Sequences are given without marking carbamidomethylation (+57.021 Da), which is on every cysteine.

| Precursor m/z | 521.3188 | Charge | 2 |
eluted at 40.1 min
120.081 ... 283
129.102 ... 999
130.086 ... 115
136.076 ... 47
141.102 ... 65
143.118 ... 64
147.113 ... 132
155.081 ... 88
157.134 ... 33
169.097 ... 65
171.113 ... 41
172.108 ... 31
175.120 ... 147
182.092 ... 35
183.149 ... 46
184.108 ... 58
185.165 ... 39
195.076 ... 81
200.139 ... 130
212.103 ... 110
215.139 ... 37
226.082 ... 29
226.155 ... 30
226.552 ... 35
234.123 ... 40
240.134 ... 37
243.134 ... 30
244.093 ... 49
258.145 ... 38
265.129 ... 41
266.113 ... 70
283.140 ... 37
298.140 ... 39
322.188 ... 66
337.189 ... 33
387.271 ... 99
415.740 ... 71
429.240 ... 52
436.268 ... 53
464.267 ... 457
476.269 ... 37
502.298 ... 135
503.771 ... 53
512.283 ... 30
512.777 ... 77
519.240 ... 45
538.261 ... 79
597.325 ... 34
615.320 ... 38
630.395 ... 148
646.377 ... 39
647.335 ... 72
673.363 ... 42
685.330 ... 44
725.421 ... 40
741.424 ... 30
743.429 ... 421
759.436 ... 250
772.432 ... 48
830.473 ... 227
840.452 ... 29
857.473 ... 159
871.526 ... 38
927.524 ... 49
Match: VAKPGISLEK
Est. probability: 0.99
Mods: none
Theoretical neutral mass: 1040.6230 Da
Intensity explained: 33%
Bond coverage: 5 of 9
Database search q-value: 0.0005
Protein: Inosine-5'-monophosphate dehydrogenase (guaB, H9UAF1)
Protein's organism: Fervidobacterium pennivorans
Specificity: one end was not made by the enzyme
Fragment matches: 129.102 [y1-H2O]; 130.086 [y1-NH3]; 143.118 [a2]; 147.113 [y1]; 171.113 [b2]; 258.145 [y2-H2O]; 436.268 [y8++]; 476.269 [y4]; 646.377 [y6]; 725.421 [y7-H2O]; 743.429 [y7]; 871.526 [y8]

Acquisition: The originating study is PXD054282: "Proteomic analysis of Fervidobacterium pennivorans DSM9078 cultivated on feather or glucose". This sample is of Fervidobacterium pennivorans DSM 9078 origin. Recorded for this sample: strain: DSM 9078; genome: CP003260. Proteolytic enzyme: trypsin. Instrument | Orbitrap Exploris 480.